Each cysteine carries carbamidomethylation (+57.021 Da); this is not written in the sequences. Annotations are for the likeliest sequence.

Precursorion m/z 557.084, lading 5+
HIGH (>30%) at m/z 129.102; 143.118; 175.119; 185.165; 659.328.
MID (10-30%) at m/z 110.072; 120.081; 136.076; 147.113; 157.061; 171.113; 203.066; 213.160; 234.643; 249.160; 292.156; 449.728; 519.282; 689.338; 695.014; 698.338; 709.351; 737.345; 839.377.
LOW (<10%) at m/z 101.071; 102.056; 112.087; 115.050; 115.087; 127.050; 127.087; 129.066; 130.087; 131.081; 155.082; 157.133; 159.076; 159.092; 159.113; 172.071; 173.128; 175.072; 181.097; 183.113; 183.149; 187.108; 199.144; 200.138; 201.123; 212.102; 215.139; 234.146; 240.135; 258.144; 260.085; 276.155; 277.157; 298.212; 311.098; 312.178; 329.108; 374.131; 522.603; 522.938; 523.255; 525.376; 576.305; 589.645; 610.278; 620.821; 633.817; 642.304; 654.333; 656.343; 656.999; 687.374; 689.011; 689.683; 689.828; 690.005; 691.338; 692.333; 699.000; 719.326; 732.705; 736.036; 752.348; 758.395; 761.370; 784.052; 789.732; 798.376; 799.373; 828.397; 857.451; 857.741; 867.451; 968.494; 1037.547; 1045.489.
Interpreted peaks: immonium Q at 101.071 | immonium E at 102.056 | immonium H at 110.072 | immonium R-NH3 at 112.087 | y1 at 175.119 | a2 at 185.165 | b2 at 213.160 | y3^2+ at 234.643 | internal-SDG at 260.085 | y4^2+ at 292.156 | y2 at 312.178 | internal-SDGN at 374.131 | y7^2+ at 449.728 | y14^3+ at 589.645 | y10^2+ at 620.821 | y16^3+ at 656.999 | y17^3+ at 695.014 | y5 at 698.338 | y18^3+ at 732.705 | y20^3+ at 789.732
First choice: LVSDGNINSDRIQEKVDSIDDRHR (0.99)
Modified residues: none
Molecular formula: C113H189N39O43
Calculated mass: 2780.3801 Da
Matched intensity: 29%
Cleavages seen: 13 of 23
From protein: Spectrin beta chain, non-erythrocytic 1 (SPTBN1, Q01082)
Organism: Homo sapiens
Order not shown by the fragments: L1-V2, S3-D4, G5-N6, S9-D10, R11-E14, K15-D17, S18-I19

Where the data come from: Biological source: Homo sapiens. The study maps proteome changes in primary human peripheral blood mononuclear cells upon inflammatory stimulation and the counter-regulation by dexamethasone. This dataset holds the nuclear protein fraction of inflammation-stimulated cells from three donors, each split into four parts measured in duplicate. Sample details: material: peripheral blood mononuclear cells; treatment: inflammatory stimulation; extract: nuclear proteins; method: Q Exactive LC-MS/MS. Cleavage enzyme: trypsin. Frag. method: HCD.